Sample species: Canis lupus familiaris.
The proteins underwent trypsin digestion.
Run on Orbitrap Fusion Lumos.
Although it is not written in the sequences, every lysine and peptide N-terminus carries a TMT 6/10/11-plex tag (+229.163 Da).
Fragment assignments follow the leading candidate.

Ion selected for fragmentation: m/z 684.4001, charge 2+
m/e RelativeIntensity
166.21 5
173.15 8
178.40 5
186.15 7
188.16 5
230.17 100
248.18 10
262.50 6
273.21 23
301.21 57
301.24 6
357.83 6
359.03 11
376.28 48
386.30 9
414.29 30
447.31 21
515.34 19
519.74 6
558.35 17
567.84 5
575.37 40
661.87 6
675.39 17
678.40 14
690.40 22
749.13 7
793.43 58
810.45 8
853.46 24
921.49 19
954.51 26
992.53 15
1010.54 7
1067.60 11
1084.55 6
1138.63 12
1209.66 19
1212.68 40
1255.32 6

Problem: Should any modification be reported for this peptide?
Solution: No reportable modification.

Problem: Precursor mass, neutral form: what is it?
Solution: 1366.786 Da, which is the difference m/z − 1.00728 multiplied by 2.

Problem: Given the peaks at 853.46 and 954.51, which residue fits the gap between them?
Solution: Taking the difference yields 101.05, in agreement with threonine (T), residue mass 101.05.

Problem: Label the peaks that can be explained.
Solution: y1 +K at 376.28, y2 +A at 447.31, y3 +Q at 575.37, y4 +D at 690.40, y5 +Y at 853.46, y6 +T at 954.51, y7 +L at 1067.60, b1 +A at 301.21, b2 +L at 414.29, b3 +T at 515.34, b4 +Y at 678.40, b5 +D at 793.43, b6 +Q at 921.49, b7 +A at 992.53, y3-NH3 at 558.35, a1 at 273.21, a2 at 386.30, cleaved tag at 230.17

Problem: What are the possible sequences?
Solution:
1. ALTYDQAK, firm

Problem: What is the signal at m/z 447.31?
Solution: Ion: y2. m/z: 447.31. Corresponds to the last 2 residues (AK), charge 1+.

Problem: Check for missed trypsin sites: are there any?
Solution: Missed sites: 0.

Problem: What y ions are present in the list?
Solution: y1, y2, y3, y4, y5, y6 and y7.